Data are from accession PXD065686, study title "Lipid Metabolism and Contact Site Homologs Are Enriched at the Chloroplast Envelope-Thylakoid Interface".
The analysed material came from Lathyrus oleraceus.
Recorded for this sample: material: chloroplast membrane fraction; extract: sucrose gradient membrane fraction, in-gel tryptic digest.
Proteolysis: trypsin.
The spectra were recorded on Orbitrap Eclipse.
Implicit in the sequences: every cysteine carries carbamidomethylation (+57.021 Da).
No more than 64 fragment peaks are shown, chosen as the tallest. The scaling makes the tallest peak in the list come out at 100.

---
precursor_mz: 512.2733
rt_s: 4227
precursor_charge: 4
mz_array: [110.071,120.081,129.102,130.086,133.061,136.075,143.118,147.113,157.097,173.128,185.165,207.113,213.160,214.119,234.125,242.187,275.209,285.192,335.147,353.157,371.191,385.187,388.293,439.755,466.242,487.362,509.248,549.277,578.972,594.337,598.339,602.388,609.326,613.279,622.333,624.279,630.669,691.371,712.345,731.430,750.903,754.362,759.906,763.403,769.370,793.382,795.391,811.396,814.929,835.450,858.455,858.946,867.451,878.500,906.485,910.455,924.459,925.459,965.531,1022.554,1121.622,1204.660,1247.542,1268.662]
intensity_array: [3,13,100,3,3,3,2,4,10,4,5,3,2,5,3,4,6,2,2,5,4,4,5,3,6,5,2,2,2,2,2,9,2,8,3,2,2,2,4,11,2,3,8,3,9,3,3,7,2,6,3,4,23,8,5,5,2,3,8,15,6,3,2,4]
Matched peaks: y1 = 147.113, y2 = 275.209, y3 = 388.293, y4 = 487.362, y5 = 602.388, y6 = 731.430, y7 = 878.500, y7++ = 439.755, y8 = 965.531, y9 = 1022.554, y10 = 1121.622, y11 = 1268.662, y12++ = 691.371, y13++ = 759.906, y15++ = 867.451, y17+++ = 630.669, b2 = 157.097, b3 = 214.119, b9 = 925.459, y1-NH3 = 130.086, y11-CH4SO = 1204.660, y13-H2O++ = 750.903, y14-H2O++ = 814.929, y15-CH4SO++ = 835.450, y15-NH3++ = 858.946, a2 = 129.102, VL-CO internal = 185.165, VL internal = 213.160, LK internal = 242.187, SQH-H2O internal = 335.147, SQH internal = 353.157, SQHI internal = 466.242, immonium H = 110.071, immonium F = 120.081
Best match: GVGVSQHIM[+15.9949]VGSFEDVLKK
Chance of being right: 99%
Chemical formula: C90H148N24O28S
Precursor mass error: +1.2 ppm
Intensity explained: 74%
Bonds covered: 16 of 18
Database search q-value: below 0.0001
Taxon: Pisum sativum
Precursor neutral mass: 2045.064 Da
Order taken from the database: G1-V2, S5-Q6